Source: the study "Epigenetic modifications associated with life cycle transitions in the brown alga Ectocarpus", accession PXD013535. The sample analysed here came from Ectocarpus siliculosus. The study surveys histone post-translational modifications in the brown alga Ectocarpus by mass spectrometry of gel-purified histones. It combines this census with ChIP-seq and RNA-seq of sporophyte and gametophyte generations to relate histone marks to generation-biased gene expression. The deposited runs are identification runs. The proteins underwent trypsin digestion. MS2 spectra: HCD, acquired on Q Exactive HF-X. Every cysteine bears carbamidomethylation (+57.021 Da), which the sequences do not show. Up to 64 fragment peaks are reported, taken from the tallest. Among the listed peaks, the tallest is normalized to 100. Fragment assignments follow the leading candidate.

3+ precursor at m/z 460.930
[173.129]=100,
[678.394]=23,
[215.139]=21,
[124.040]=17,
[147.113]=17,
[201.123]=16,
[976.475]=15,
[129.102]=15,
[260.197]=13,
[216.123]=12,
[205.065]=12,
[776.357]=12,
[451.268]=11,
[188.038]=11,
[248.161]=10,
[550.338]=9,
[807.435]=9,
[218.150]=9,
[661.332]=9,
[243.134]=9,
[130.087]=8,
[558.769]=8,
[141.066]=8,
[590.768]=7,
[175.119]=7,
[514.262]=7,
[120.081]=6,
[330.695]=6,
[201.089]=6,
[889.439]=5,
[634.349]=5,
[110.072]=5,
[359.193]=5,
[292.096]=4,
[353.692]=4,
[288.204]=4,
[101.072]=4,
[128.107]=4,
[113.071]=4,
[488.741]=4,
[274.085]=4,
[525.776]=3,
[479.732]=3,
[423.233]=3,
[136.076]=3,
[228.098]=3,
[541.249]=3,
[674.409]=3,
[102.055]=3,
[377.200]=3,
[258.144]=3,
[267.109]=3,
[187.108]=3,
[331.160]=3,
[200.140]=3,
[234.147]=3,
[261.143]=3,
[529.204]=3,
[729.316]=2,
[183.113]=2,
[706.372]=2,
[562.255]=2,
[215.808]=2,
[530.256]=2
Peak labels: {"H immonium": 110.072, "F immonium": 120.081, "y1-18": 129.102, "y1-17": 130.087, "y1": 147.113, "y2-18": 200.140, "y2-17": 201.123, "y2": 218.150, "y11(3+)": 423.233, "b8(2+)": 451.268, "y11(2+)": 634.349, "b6": 674.409}
Candidates, best first:
#1 LHRPGLLNFDAK [0.90]
Modifications: none
Calculated monoisotopic mass: 1379.7674 Da
Measured neutral mass: 1379.768 Da
Residues the ladder does not order: H2-L6, L7-N8, F9-D10
Probable second peptide in the scan: SLGM(ox)SLDFHETK (3+, m/z 460.89): y2 248.161, b3 258.144, y4 514.262, y5 661.332, y6 776.357, y7 889.439, y8 976.475